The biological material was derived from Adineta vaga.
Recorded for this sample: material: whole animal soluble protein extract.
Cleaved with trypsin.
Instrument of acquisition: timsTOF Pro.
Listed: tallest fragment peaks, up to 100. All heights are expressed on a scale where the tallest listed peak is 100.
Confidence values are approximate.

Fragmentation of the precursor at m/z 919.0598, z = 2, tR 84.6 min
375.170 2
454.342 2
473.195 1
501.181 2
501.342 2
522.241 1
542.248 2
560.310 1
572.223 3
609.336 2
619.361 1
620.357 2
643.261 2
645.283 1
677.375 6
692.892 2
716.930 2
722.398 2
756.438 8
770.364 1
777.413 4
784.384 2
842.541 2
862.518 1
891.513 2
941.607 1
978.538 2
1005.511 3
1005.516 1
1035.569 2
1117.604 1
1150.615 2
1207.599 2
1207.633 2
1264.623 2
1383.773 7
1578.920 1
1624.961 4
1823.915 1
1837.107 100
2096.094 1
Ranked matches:
* LVIKPDTEVIEVLGALK, probability 50%
* IVIKPDTEVIEVLGALK, probability 50%
Leucine and isoleucine cannot be told apart here.
Observed mass: 1836.105 Da
What each peak is (top candidate): 454.342 b4, 501.342 y5, 619.361 b11²⁺, 716.930 b13-NH3²⁺, 756.438 y14²⁺, 842.541 y8, 862.518 y16²⁺, 941.607 y9, 1383.773 y13, 1624.961 y15, 1837.107 p
Likely interfering peptide: NLIEHGINNIVC[+57.0215]IGGDGSLTGANLFR/3 at m/z 918.81, with 620.357 y5, 677.375 y6, 891.513 y8, 978.538 y9, 1005.516 b9, 1035.569 y10